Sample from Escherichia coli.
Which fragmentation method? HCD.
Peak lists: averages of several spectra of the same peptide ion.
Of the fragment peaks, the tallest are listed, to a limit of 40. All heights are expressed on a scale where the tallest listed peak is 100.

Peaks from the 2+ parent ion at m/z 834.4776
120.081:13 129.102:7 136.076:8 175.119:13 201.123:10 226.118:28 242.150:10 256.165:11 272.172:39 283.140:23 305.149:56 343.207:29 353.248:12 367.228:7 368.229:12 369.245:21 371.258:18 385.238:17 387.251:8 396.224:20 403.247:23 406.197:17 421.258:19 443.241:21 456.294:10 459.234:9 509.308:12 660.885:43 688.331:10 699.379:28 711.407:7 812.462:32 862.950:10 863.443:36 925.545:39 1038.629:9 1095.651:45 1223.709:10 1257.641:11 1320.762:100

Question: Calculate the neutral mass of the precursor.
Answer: The m/z less the proton mass (1.00728), all multiplied by 2, is 1666.941 Da.

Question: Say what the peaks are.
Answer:
- y1+, 175.119
- y2+, 272.172
- y3+, 343.207
- y4+, 456.294
- y6+, 699.379
- y7+, 812.462
- y8+, 925.545
- y9+, 1038.629
- y10+, 1095.651
- y11+, 1223.709
- y12+, 1320.762
- y12++, 660.885
- y13++, 711.407
- int(VT), 201.123
- int(PQ), 226.118
- int(PQG), 283.140
- int(PQGL), 396.224
- int(PQGLL), 509.308
- F immonium, 120.081

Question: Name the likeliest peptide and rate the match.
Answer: FVTPQGLLINELAPR
How sure: 0.99

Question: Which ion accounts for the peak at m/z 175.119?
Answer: That peak, m/z 175.119, is y1+: the last residue (R), charge 1+.

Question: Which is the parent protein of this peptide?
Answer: N5-carboxyaminoimidazole ribonucleotide synthase (purK, P09029), residues 228 to 242.